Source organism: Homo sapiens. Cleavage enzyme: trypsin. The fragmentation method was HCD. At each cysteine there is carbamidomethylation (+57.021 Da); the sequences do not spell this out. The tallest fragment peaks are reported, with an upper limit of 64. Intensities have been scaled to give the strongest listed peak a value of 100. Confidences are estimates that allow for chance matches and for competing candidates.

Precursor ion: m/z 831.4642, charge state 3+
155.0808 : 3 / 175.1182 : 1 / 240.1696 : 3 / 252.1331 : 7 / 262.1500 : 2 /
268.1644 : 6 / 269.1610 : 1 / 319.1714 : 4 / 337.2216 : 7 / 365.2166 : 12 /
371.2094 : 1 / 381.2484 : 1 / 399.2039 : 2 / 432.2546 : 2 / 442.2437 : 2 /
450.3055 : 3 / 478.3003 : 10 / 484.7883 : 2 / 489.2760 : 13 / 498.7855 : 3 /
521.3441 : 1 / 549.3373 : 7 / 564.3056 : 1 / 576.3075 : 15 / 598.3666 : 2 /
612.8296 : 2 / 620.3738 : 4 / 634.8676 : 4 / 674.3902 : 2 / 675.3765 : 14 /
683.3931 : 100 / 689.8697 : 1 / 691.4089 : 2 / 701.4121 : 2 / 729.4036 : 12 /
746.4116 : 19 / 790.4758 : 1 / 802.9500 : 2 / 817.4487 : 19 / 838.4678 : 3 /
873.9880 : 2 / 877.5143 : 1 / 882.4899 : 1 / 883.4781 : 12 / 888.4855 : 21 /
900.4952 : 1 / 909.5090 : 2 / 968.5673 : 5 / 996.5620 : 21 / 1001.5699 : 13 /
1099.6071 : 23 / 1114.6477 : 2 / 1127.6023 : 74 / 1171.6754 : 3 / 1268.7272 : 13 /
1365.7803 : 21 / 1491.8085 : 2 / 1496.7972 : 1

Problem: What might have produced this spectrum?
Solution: RALLGSMPGLMPPGLLAAAVSGLGSR
ID confidence: high

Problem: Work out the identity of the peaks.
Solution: 155.0808 = internal-PG; 175.1182 = y1; 252.1331 = internal-PPG; 262.1500 = y2; 268.1644 = internal-PGL; 319.1714 = y3; 365.2166 = internal-PPGL; 381.2484 = internal-PGLL; 399.2039 = internal-MPGL; 432.2546 = y4; 442.2437 = b9^2; 478.3003 = internal-PPGLL; 489.2760 = y5; 498.7855 = b10^2; 549.3373 = internal-PPGLLA; 564.3056 = b11^2; 576.3075 = y6; 598.3666 = b6; 612.8296 = b12^2; 634.8676 = y14^2; 674.3902 = y15-H2O^2; 675.3765 = y7; 683.3931 = y15^2; 689.8697 = b14^2; 701.4121 = a7; 729.4036 = b7; 746.4116 = y8; 802.9500 = b16^2; 817.4487 = y9; 838.4678 = b17^2; 873.9880 = b18^2; 882.4899 = y19^2; 883.4781 = b9; 888.4855 = y10; 900.4952 = b19-H2O^2; 909.5090 = b19^2; 968.5673 = a10; 996.5620 = b10; 1001.5699 = y11; 1099.6071 = a11; 1114.6477 = y12; 1127.6023 = b11; 1171.6754 = y13; 1268.7272 = y14; 1365.7803 = y15; 1491.8085 = b15

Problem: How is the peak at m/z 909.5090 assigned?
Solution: Ion b19^2 is the peak at m/z 909.5090: the first 19 residues (RALLGSMPGLMPPGLLAAA), charge 2+.

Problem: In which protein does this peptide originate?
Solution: Interferon regulatory factor 2-binding protein 1 (IRF2BP1, Q8IU81), residues 152 to 177.